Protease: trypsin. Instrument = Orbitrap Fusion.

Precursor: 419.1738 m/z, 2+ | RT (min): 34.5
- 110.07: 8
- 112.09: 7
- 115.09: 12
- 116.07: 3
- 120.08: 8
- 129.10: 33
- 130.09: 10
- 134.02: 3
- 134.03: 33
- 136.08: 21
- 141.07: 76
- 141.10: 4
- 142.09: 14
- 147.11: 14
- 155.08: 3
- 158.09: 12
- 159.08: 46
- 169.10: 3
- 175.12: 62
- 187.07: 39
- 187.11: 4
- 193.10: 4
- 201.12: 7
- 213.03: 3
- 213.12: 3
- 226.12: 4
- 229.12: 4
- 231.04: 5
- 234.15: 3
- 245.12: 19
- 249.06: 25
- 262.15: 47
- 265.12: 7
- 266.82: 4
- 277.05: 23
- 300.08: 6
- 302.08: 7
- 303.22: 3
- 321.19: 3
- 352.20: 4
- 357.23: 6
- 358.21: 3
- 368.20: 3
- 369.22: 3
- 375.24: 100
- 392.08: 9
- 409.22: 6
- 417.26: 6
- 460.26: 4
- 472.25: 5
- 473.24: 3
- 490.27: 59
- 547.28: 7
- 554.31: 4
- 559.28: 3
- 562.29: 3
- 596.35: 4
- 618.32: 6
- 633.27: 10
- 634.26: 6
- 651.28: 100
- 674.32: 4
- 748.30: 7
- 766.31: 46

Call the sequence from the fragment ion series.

The precursor ion at m/z 419.1738 carries charge 2+, so its neutral mass is 836.333 Da.

Start at 19.018 (water plus a proton) and follow the y series from the C-terminus:
y1 175.12: +156.10 = R
y2 262.15: +87.03 = S
y3 375.24: +113.09 = L/I
y4 490.27: +115.03 = D
y5 651.28: +161.01 = C(+58.01)
y6 766.31: +115.03 = D
Subtracting the last y ion from MH+: 71.03 = A

Spectrum assigned to ADC[Carboxymethyl]DISR (calc. 836.333 Da). Note that the steps do not separate L from I.

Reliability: 99%
Annotated peaks: 175.12: y1, 262.15: y2, 375.24: y3, 490.27: y4, 651.28: y5, 766.31: y6, 187.07: b2, 158.09: y1-NH3, 245.12: y2-NH3, 357.23: y3-H2O, 358.21: y3-NH3, 472.25: y4-H2O, 473.24: y4-NH3, 633.27: y5-H2O, 748.30: y6-H2O, 159.08: a2, 201.12: int(IS), 229.12: int(DI), 249.06: int(DC[Carboxymethyl]-CO), 277.05: int(DC[Carboxymethyl]), 392.08: int(DC[Carboxymethyl]D), 112.09: imm. R-NH3